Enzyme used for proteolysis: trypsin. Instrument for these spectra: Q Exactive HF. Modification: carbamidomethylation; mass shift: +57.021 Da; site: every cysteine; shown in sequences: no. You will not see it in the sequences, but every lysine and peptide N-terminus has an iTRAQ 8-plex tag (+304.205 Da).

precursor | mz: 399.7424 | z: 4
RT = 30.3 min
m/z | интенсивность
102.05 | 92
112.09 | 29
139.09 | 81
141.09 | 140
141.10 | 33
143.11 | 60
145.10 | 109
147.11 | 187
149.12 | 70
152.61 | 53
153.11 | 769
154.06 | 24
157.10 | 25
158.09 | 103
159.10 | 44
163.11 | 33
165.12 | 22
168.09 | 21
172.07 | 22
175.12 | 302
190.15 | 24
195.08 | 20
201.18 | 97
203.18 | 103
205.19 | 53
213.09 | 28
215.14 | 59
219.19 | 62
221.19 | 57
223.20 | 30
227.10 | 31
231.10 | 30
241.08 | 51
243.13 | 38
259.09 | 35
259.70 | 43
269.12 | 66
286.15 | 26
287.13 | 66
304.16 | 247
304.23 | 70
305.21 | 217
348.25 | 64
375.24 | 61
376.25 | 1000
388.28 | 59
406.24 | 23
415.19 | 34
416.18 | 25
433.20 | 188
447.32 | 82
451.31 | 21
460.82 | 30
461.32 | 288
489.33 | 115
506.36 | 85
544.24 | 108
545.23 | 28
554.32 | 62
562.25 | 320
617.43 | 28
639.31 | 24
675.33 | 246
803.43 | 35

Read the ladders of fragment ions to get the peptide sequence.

In neutral form, the 4+ precursor at m/z 399.7424 has a mass of 1594.940 Da.

The y series goes from the C-terminus, and its starting value is water plus a proton (19.018):
y1 175.12: +156.10 = R
y2 304.16: +129.04 = E
y3 433.20: +129.04 = E
y4 562.25: +129.05 = E
y5 675.33: +113.08 = L/I
The whole peptide (MH+) lies 920.62 above the last y ion, matching a gap (residues unknown)

We read the b series from the N-terminus, starting from a proton (1.007):
b1 376.25: +375.24 = A with the terminal +304.21
b2 489.33: +113.08 = L/I

From b 489.33, y 675.33 and the neutral mass: 432.30 = K(+304.21)

The peptide comes out as ALKLEEER, calculated mass 1594.950 Da. The ladders do not distinguish L from I.

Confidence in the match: 99%
Fragment matches:
- b1, 376.25
- y4, 562.25
- y1, 175.12
- b3(2+), 461.32
- y2, 304.16
- y5, 675.33
- y3, 433.20
- b2, 489.33
- y4-18, 544.24
- y1-17, 158.09
- Imm-E, 102.05
- y2-17, 287.13
- a1, 348.25
- y6(2+), 554.32
- int LE-28, 215.14
- int EE-18, 241.08
- int LE, 243.13
- int EE, 259.09
- y3-18, 415.19
- int EE-28, 231.10
- Imm-R-17, 112.09
- y2-18, 286.15
- y3-17, 416.18